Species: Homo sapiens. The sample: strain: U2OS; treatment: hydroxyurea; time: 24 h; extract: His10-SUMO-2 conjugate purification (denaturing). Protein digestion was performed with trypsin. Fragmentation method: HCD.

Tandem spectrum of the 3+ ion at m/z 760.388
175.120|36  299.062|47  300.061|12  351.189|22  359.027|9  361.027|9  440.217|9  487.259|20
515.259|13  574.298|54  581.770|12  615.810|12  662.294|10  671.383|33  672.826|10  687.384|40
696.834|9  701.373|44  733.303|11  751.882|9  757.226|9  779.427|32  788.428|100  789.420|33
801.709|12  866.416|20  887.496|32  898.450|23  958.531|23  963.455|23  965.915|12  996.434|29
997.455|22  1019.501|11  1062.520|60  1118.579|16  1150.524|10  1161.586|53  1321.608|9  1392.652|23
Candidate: (-17.03)-QINTLSHGEVVC(+57.02)AVTISNPTR
Estimated confidence: 99%
Calculated monoisotopic mass: 2278.1376 Da
Species: Homo sapiens
Neutral mass: 2278.142 Da
Order not fixed by the main ion series: Q1-T4, L5-H7, G8-E9, N18-T20
Peak identities: 788.428 y7, 1062.520 b10, 574.298 y5, 1161.586 b11, 687.384 y6, 175.120 y1, 887.496 y8, 963.455 b9, 1392.652 b13, 958.531 y9, 487.259 y4, 1118.579 y10, 1019.501 y19-NH3++, 751.882 y14++, 1321.608 b12, 440.217 b4, 696.834 b13++